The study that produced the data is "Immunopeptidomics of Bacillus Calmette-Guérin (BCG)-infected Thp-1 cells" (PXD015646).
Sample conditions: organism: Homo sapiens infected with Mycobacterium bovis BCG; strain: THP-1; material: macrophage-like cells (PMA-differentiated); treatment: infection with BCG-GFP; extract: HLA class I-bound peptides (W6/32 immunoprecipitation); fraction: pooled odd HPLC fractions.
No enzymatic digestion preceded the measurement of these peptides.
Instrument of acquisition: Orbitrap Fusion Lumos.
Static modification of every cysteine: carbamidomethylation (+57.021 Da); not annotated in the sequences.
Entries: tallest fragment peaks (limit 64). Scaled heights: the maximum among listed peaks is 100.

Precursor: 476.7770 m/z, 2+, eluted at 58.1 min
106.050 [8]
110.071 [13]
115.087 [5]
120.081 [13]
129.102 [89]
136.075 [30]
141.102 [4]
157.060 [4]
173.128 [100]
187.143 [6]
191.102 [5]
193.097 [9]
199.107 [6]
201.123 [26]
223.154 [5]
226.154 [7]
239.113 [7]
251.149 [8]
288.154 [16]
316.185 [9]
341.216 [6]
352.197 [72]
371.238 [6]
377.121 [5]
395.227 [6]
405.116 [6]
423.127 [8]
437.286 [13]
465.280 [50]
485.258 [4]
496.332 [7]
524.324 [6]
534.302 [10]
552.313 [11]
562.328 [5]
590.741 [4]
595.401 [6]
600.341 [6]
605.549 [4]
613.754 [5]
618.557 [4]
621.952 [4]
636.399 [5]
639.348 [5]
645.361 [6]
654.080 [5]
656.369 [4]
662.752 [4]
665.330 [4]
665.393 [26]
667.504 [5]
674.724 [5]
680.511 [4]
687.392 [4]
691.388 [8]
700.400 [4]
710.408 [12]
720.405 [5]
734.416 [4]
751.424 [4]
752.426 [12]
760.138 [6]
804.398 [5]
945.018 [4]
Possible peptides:
1. SLLTHIPTA - confident
Calculated monoisotopic mass: 951.5389 Da
Precursor mass error: +0.5 ppm
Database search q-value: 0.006
Stretches of unproven order: S1-L2, T4-H5, T8-A9
Peak assignments:
106.050 [8] [none]
110.071 [13] [H immonium]
115.087 [5] [none]
120.081 [13] [none]
129.102 [89] [none]
136.075 [30] [none]
141.102 [4] [none]
157.060 [4] [none]
173.128 [100] [a2]
187.143 [6] [none]
191.102 [5] [y2]
193.097 [9] [none]
199.107 [6] [none]
201.123 [26] [b2]
223.154 [5] [none]
226.154 [7] [none]
239.113 [7] [none]
251.149 [8] [none]
288.154 [16] [y3]
316.185 [9] [none]
341.216 [6] [none]
352.197 [72] [internal LTH]
371.238 [6] [none]
377.121 [5] [none]
395.227 [6] [none]
405.116 [6] [none]
423.127 [8] [none]
437.286 [13] [none]
465.280 [50] [internal LLTH]
485.258 [4] [none]
496.332 [7] [none]
524.324 [6] [none]
534.302 [10] [b5-18]
552.313 [11] [b5]
562.328 [5] [none]
590.741 [4] [none]
595.401 [6] [none]
600.341 [6] [none]
605.549 [4] [none]
613.754 [5] [none]
618.557 [4] [none]
621.952 [4] [none]
636.399 [5] [none]
639.348 [5] [y6]
645.361 [6] [none]
654.080 [5] [none]
656.369 [4] [none]
662.752 [4] [none]
665.330 [4] [none]
665.393 [26] [b6]
667.504 [5] [none]
674.724 [5] [none]
680.511 [4] [none]
687.392 [4] [none]
691.388 [8] [none]
700.400 [4] [none]
710.408 [12] [none]
720.405 [5] [none]
734.416 [4] [y7-18]
751.424 [4] [none]
752.426 [12] [y7]
760.138 [6] [none]
804.398 [5] [none]
945.018 [4] [none]